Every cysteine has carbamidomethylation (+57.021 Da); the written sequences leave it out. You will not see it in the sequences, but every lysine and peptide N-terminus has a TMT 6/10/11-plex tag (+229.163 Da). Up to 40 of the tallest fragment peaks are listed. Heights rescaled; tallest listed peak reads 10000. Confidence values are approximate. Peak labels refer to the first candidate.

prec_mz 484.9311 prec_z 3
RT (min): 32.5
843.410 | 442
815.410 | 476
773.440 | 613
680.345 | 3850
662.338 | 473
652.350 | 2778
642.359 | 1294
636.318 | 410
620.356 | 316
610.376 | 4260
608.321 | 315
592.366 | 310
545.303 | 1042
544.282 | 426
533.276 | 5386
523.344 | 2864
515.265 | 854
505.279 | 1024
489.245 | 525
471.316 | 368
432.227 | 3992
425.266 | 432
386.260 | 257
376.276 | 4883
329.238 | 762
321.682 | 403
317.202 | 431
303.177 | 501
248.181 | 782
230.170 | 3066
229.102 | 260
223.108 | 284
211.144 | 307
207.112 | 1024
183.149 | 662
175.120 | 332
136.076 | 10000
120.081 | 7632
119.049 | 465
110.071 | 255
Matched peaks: 376.276 y1+ +K, 523.344 y2+ +F, 610.376 y3+ +S, 773.440 y4+ +Y, 317.202 b1+ +S, 432.227 b2+ +D, 533.276 b3+ +T, 680.345 b4+ +F, 843.410 b5+ +Y, 592.366 y3-H2O+, 515.265 b3-H2O+, 662.338 b4-H2O+, 505.279 a3+, 652.350 a4+, 815.410 a5+, 120.081 imm F, 136.076 imm Y, 230.170 whole tag
Proposed sequence: SDTFYSFK (99%)
Chemical formula: C63[13C]8H103N11[15N]2O19 | Monoisotopic mass: 1451.7702 Da | Precursor error: +0.9 ppm | Explained intensity: 82% | Protein match: Kininogen-1 (KNG1, P01042) | Position in protein: 68-75 | Species: Homo sapiens | Measured neutral mass: 1451.771 Da | Residues whose order the peaks leave open: none

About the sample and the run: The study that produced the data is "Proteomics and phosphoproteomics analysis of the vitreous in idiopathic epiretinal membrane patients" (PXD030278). The sample was sourced from Homo sapiens. The digesting enzyme was trypsin. Mass spectrometer Orbitrap Exploris 480, fragmentation HCD.